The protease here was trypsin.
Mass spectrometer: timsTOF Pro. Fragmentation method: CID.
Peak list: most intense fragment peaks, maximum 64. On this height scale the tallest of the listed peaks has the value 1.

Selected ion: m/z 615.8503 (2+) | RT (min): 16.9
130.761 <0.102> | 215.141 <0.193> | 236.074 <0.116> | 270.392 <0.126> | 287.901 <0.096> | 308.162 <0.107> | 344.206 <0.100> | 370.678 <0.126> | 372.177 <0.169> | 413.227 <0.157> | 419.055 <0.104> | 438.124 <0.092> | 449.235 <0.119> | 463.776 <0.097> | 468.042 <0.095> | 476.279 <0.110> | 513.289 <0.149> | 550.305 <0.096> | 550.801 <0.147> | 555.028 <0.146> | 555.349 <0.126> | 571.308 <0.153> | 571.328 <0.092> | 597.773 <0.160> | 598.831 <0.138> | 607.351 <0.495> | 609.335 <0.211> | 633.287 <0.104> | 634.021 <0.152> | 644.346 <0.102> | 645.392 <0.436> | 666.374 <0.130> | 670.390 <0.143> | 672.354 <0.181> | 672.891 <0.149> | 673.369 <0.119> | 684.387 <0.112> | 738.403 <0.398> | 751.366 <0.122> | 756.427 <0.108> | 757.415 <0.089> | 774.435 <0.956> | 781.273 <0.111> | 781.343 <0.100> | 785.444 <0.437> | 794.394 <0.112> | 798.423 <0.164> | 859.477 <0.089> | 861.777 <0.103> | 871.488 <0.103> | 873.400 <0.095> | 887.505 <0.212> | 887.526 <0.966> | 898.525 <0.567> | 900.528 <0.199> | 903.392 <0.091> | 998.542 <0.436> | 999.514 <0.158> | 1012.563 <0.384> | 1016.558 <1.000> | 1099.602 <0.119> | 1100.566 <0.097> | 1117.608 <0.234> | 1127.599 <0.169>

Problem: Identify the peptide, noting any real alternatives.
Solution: LTELEKALNSI (near certain, 99%)

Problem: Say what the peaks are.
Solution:
ion	m/z
b2	215.14
internal-ELE	372.18
b10++	550.31
y10-NH3++	550.80
y6	645.39
y7-H2O	756.43
y7-NH3	757.42
y7	774.44
b7	785.44
y8	887.53
b8	898.53
y9-H2O	998.54
b9	1012.56
y9	1016.56
b10	1099.60
y10-NH3	1100.57
y10	1117.61

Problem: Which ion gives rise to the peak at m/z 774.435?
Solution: The identity of the m/z 774.435 peak is y7: the last 7 residues (EKALNSI), charge 1+.

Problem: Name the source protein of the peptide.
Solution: Protein S100-A8 (S100A8, P05109), residues 2 to 12.